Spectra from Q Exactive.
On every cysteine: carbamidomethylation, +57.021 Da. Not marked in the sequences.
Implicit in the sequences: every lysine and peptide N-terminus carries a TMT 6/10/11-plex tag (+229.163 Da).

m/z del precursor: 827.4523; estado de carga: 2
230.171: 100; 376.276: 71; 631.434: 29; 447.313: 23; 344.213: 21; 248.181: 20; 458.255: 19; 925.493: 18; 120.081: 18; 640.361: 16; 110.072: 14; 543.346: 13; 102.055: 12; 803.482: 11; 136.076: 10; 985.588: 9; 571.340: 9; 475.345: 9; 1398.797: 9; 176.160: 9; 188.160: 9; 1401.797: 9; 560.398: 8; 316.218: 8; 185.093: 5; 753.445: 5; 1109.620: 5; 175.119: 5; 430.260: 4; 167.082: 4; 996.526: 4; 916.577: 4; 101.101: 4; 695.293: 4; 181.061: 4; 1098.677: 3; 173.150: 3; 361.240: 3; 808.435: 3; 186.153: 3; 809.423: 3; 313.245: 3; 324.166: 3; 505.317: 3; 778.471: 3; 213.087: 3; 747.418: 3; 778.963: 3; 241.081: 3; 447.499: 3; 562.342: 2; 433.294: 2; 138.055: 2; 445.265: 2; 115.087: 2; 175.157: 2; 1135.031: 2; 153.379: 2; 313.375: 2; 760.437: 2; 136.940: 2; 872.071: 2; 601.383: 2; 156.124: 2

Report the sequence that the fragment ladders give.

The precursor's neutral mass is 1652.890 Da, given m/z 827.4523 and charge 2+.

We read the y series from the C-terminus, starting from water plus a proton (19.018):
y1 376.276: +357.258 = K(+229.16)
y2 447.313: +71.037 = A
y3 560.398: +113.085 = L/I
y4 631.434: +71.036 = A
y6 803.482: +172.048 = a mass that would fit D + G
From the final y ion to the full peptide (MH+): 850.42 = a gap of unknown composition

Starting from a proton (1.007), the b series reads from the N-terminus:
b1 344.213: +343.206 = N with the terminal +229.16
b2 458.255: +114.042 = N
b3 571.340: +113.085 = L/I

Across the two ladders, b 571.340 to the complement of y 803.482: 280.08 = a gap of unknown composition

Reading, N- to C-terminus: NNL<280.08><172.048>ALAK (unresolved stretches are given as masses). Leu and Ile weigh the same, so both are written L.

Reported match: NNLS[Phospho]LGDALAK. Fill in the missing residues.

Gap 280.08 -> S[Phospho]L (280.082)
Gap 172.048 -> GD (172.048)
Total: 1652.890 Da calculated, 1652.890 Da from the precursor.

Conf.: almost certain
Fragment assignments: 230.171 = intact tag, 316.218 = a1, 344.213 = b1, 376.276 = y1, 430.260 = a2, 447.313 = y2, 458.255 = b2, 543.346 = a3, 560.398 = y3, 571.340 = b3, 631.434 = y4, 640.361 = b4-H3PO4, 753.445 = b5-H3PO4, 778.471 = parent-H3PO4++, 778.963 = parent-H3PO4++ isotope, 803.482 = y6, 925.493 = b7-H3PO4, 985.588 = y8-H3PO4, 996.526 = b8-H3PO4, 1098.677 = y9-H3PO4, 1109.620 = b9-H3PO4